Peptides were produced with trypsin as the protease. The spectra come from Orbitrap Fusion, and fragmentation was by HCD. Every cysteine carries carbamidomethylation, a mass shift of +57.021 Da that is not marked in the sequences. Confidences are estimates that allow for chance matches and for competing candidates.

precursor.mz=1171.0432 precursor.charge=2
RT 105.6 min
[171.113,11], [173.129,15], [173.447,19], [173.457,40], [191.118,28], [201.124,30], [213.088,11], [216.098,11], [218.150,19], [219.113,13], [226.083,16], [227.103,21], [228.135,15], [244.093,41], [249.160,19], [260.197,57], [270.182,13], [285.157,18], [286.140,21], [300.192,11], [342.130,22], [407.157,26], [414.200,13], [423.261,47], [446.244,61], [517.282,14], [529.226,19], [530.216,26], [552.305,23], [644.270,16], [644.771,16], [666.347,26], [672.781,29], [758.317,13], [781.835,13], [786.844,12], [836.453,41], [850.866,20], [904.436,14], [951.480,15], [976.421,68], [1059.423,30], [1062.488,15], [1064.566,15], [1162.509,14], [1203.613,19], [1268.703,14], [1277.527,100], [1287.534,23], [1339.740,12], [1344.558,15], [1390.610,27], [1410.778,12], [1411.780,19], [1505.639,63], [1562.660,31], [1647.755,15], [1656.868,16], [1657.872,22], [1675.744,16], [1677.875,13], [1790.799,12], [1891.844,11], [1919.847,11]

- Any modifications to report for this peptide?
  No.

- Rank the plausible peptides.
  FAPEMREDWDIDGLNEYLK
ID confidence: 99%
Not ruled out: -

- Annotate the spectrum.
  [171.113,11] [internal GL], [173.129,15] [?], [173.447,19] [?], [173.457,40] [?], [191.118,28] [a2], [201.124,30] [?], [213.088,11] [?], [216.098,11] [internal NE-CO], [218.150,19] [?], [219.113,13] [b2], [226.083,16] [internal NE-H2O], [227.103,21] [internal PE], [228.135,15] [internal LN], [244.093,41] [internal NE], [249.160,19] [?], [260.197,57] [y2], [270.182,13] [?], [285.157,18] [internal GLN], [286.140,21] [internal IDG], [300.192,11] [?], [342.130,22] [?], [407.157,26] [internal NEY], [414.200,13] [internal GLNE], [423.261,47] [y3], [446.244,61] [?], [517.282,14] [?], [529.226,19] [?], [530.216,26] [?], [552.305,23] [y4], [644.270,16] [?], [644.771,16] [?], [666.347,26] [y5], [672.781,29] [?], [758.317,13] [internal PEMRED], [781.835,13] [b13 2+], [786.844,12] [?], [836.453,41] [y7], [850.866,20] [?], [904.436,14] [?], [951.480,15] [y8], [976.421,68] [b8], [1059.423,30] [?], [1062.488,15] [?], [1064.566,15] [y9], [1162.509,14] [b9], [1203.613,19] [?], [1268.703,14] [?], [1277.527,100] [b10], [1287.534,23] [?], [1339.740,12] [?], [1344.558,15] [?], [1390.610,27] [b11], [1410.778,12] [?], [1411.780,19] [?], [1505.639,63] [b12], [1562.660,31] [b13], [1647.755,15] [a14], [1656.868,16] [?], [1657.872,22] [?], [1675.744,16] [b14], [1677.875,13] [?], [1790.799,12] [?], [1891.844,11] [?], [1919.847,11] [?]